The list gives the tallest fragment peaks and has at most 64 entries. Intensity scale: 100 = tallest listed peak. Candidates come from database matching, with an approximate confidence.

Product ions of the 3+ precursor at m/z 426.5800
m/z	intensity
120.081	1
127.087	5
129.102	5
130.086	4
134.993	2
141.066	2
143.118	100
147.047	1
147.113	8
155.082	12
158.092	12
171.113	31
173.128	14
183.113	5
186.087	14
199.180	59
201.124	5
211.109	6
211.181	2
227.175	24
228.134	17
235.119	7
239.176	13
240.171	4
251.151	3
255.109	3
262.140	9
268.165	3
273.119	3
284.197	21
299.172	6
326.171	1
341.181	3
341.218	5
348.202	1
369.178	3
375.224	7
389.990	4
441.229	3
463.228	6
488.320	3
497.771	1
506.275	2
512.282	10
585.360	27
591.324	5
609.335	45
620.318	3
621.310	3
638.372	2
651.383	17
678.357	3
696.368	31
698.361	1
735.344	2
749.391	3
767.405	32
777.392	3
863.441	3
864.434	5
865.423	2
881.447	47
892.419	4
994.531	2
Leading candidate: GLLLNASPHLDK
Estimated probability: 99%
Modifications: none
Formula: C57H96N16O17
Precursor error: +3.3 ppm
Explained intensity: 79%
Bond coverage: 10 of 11
Protein match: Single-strand DNA endonuclease ASTE1 (ASTE1, Q2TB18)
Protein positions: 378-389
Species: Homo sapiens
Order not shown by the fragments: G1-L2
Assigned peaks:
120.081	1	unassigned
127.087	5	unassigned
129.102	5	y1-H2O
130.086	4	y1-NH3
134.993	2	unassigned
141.066	2	unassigned
143.118	100	a2
147.047	1	unassigned
147.113	8	y1
155.082	12	unassigned
158.092	12	int(NA-CO)
171.113	31	b2
173.128	14	unassigned
183.113	5	unassigned
186.087	14	int(NA)
199.180	59	int(LL-CO)
201.124	5	unassigned
211.109	6	unassigned
211.181	2	unassigned
227.175	24	int(LL)
228.134	17	int(LN)
235.119	7	int(PH)
239.176	13	unassigned
240.171	4	unassigned
251.151	3	int(HL)
255.109	3	int(NAS-H2O)
262.140	9	y2
268.165	3	unassigned
273.119	3	int(NAS)
284.197	21	b3
299.172	6	int(LNA)
326.171	1	unassigned
341.181	3	unassigned
341.218	5	int(LLN)
348.202	1	int(PHL)
369.178	3	unassigned
375.224	7	y3
389.990	4	unassigned
441.229	3	y8^2
463.228	6	int(PHLD)
488.320	3	unassigned
497.771	1	y9^2
506.275	2	unassigned
512.282	10	y4
585.360	27	unassigned
591.324	5	y5-H2O
609.335	45	y5
620.318	3	unassigned
621.310	3	unassigned
638.372	2	unassigned
651.383	17	b7-H2O
678.357	3	y6-H2O
696.368	31	y6
698.361	1	unassigned
735.344	2	unassigned
749.391	3	y7-H2O
767.405	32	y7
777.392	3	unassigned
863.441	3	y8-H2O
864.434	5	unassigned
865.423	2	unassigned
881.447	47	y8
892.419	4	unassigned
994.531	2	y9

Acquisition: Origin (species): Homo sapiens. Fragmentation type: HCD.